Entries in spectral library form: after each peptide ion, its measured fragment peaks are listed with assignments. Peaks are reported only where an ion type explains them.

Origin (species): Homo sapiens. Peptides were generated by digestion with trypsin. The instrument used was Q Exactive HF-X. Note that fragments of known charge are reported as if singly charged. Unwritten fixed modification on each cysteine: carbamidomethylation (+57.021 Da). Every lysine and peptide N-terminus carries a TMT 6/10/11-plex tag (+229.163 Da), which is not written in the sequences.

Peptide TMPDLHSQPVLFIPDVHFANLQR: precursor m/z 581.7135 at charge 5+
110.072 83 imm. H
120.081 80 imm. F
169.134 14 int. PV-CO
175.119 18 y1
185.093 9 int. PD-CO
197.129 9 int. PV
209.140 5 int. VH-CO
213.088 38 int. PD
230.171 19 cleaved tag
233.166 23 int. LF-CO
237.135 11 int. VH
251.151 9 int. LH
257.141 7 y4-NH3 2+
261.161 17 int. LF
285.136 10 int. HF
286.152 4 y2-NH3
310.214 4 int. PVL
312.156 10 int. PDV
331.219 8 b1
338.184 5 int. LHS
352.160 8 int. DVH
449.216 14 int. PDVH
462.260 11 b2
466.242 4 int. LHSQ
530.306 10 y4
596.285 5 int. PDVHF
601.344 38 y5
674.340 58 b4
748.413 70 y6
787.425 37 b5
885.472 69 y7
896.491 7 a6
924.483 41 b6
984.541 29 y8
993.505 42 b7-H2O
1011.517 36 b7
1099.569 14 y9
1111.579 23 a8
1121.564 80 b8-H2O
1139.575 100 b8
1196.621 83 y10
1236.628 22 b9
1307.702 17 a10
1317.687 4 b10-H2O
1335.698 39 b10
1448.781 14 b11
Probability: 0.99

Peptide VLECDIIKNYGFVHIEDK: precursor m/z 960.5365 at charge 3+
110.072 15 imm. H
120.081 6 imm. F
136.076 4 imm. Y
223.156 4 int. HI-CO
230.171 100 cleaved tag
251.151 3 int. HI
301.245 19 a1
329.240 31 b1
376.277 58 y1
442.324 12 b2
491.304 12 y2
571.367 11 b3
620.347 23 y3
733.432 17 y4
846.426 27 b5
870.491 26 y5
969.560 7 y6
1072.595 7 b7
1116.630 3 y7
1173.652 9 y8
1336.715 5 y9
1401.864 3 a8
1429.853 11 b8
1450.757 4 y10
1543.897 14 b9
1678.966 6 a10
1706.963 6 b10
1763.983 13 b11
1808.019 7 y11
1883.056 16 a12
1911.052 19 b12
1982.127 5 a13
2010.121 14 b13
2034.188 9 y13
2119.184 5 a14
2147.182 13 b14
2504.333 8 b17
2551.370 6 y17
2879.607 66 prec
Probability: 0.99

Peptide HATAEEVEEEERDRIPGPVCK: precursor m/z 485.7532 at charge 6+
102.055 19 imm. E
110.072 36 imm. H
133.043 24 imm. C(cam)
155.082 6 int. PG
173.093 10 int. AT
184.119 11 b1 2+
201.088 8 int. AE
219.637 9 b2 2+
230.171 74 cleaved tag
259.094 6 int. EE
367.230 45 b1
376.277 100 y1
438.267 22 b2
521.305 64 b3-H2O
536.308 85 y2
539.316 52 b3
592.342 21 b4-H2O
610.353 28 b4
739.394 28 b5
850.428 8 b6-H2O
868.439 16 b6
2160.060 11 b17-H2O
Probability: 0.99